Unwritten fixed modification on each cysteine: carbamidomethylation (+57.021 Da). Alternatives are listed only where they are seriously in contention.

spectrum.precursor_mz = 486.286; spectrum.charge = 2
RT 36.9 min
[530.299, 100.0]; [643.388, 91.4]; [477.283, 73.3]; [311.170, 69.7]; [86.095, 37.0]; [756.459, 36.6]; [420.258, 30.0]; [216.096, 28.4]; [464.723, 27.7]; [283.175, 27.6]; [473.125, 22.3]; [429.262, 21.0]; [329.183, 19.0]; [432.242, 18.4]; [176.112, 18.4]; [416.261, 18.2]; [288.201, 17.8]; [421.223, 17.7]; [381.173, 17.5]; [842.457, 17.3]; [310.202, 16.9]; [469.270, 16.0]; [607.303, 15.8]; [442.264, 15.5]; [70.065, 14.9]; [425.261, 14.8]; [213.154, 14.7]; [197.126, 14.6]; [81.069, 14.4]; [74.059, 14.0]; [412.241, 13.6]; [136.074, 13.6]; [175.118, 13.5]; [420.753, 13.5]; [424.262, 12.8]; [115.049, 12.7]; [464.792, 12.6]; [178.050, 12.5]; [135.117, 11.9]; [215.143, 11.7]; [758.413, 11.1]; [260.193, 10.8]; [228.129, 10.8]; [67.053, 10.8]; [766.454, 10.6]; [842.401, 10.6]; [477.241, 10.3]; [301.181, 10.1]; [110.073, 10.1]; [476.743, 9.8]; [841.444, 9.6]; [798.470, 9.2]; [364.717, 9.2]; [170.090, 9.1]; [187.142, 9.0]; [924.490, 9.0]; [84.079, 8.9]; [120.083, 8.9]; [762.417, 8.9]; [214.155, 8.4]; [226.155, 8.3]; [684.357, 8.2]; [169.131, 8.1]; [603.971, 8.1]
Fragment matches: 74.06 (imm(T)) | 86.10 (imm(L/I)) | 115.05 (b2) | 175.12 (y1) | 216.10 (b3) | 288.20 (y2) | 311.17 (b4-H2O) | 329.18 (b4) | 416.26 (y3) | 420.26 (y7-H2O++) | 420.75 (y7-NH3++) | 424.26 (b5-H2O) | 429.26 (y7++) | 442.26 (b5) | 469.27 (internal IINQ) | 477.28 (precursor-H2O++) | 530.30 (y4) | 643.39 (y5) | 684.36 (b7) | 756.46 (y6)
Proposed sequence: GGTIINQIR 99%
Modifications: none; Elemental formula: C41H74N14O13; Monoisotopic mass: 970.5560 Da; From protein: KH domain-containing protein (L484_013579, W9QPS3); Precursor neutral mass: 970.557 Da; Order taken from the database: none

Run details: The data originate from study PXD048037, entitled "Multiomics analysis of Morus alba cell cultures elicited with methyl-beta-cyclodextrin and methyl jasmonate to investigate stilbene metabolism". The sample under study is from Morus alba. Experimental condition: material: suspension culture cells; extract: total protein, phenol extraction, tryptic digest. Digestion of the proteins employed trypsin. Instrument: 6550 iFunnel Q-TOF LC/MS; fragmentation: CID.